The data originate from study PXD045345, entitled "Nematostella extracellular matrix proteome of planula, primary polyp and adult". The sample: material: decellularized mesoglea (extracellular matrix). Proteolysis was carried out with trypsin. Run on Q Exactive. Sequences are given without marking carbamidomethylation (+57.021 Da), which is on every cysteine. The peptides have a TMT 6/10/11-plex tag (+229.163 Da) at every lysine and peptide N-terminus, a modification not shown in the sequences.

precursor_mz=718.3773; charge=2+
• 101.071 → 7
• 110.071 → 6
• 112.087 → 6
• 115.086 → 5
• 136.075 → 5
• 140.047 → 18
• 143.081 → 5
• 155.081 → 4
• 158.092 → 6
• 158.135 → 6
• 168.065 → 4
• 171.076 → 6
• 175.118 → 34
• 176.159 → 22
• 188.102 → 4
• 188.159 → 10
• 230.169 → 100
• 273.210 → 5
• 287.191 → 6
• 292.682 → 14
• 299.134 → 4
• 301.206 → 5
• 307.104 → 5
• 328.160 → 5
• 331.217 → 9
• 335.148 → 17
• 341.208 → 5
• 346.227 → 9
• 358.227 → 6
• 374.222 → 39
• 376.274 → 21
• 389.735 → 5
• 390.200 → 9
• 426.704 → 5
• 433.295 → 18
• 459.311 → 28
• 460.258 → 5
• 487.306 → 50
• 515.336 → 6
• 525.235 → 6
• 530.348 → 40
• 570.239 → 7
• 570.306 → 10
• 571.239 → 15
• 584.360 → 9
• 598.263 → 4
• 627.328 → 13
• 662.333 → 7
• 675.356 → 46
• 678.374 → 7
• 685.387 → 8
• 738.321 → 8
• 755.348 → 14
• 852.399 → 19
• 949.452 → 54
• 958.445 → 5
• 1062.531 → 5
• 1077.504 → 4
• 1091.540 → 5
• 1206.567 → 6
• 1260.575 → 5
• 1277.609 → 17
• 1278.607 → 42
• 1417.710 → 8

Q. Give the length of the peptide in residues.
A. Residues: 11.

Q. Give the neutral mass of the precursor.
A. Computed: 1434.740 Da. Method: (m/z − 1.00728) × 2.

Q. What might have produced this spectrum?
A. GSLPPPPPECR
Estimated confidence: 0.90

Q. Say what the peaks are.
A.
| m/z | ion |
|---|---|
| 112.087 | imm(R-NH3) |
| 158.092 | y1-NH3 |
| 175.118 | y1 |
| 230.169 | tag ion |
| 287.191 | b1 |
| 335.148 | y2 |
| 346.227 | a2 |
| 374.222 | b2 |
| 426.704 | y7++ |
| 459.311 | a3 |
| 487.306 | b3 |
| 584.360 | b4 |
| 738.321 | y6-NH3 |
| 755.348 | y6 |
| 852.399 | y7 |
| 949.452 | y8 |
| 1062.531 | y9 |

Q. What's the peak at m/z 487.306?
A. You are looking at b3 at m/z 487.306, which corresponds to the first 3 residues (GSL), charge 1+.

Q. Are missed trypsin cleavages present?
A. It has none.